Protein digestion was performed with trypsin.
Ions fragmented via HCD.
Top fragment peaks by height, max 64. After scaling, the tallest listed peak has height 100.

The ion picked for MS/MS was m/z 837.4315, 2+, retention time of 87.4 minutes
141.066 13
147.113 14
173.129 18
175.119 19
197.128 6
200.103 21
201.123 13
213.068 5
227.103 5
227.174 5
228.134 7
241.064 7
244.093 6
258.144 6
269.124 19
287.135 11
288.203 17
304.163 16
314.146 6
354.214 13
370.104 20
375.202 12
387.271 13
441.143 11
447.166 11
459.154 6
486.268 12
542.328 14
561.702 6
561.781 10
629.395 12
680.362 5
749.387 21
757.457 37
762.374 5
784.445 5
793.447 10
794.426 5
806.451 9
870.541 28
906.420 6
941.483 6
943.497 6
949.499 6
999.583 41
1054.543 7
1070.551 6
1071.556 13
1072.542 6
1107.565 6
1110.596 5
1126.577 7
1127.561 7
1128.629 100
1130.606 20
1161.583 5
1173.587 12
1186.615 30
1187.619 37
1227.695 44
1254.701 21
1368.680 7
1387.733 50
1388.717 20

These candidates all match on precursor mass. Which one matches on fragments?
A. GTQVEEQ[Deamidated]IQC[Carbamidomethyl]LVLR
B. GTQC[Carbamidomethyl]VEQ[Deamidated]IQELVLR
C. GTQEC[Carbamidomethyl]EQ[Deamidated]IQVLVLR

GTQC[Carbamidomethyl]VEQ[Deamidated]IQELVLR, choice B. The b and y ions that match come to 5 for A, 12 for B and 5 for C.

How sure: very strong, 99%
Peak identities:
ion	m/z
b2-H2O	141.066
y1	175.119
b3-H2O	269.124
b3	287.135
y2	288.203
y3	387.271
b4	447.166
y5	629.395
y12-H2O++	749.387
y6	757.457
y7	870.541
y8	999.583
y9	1128.629
y10	1227.695
y11	1387.733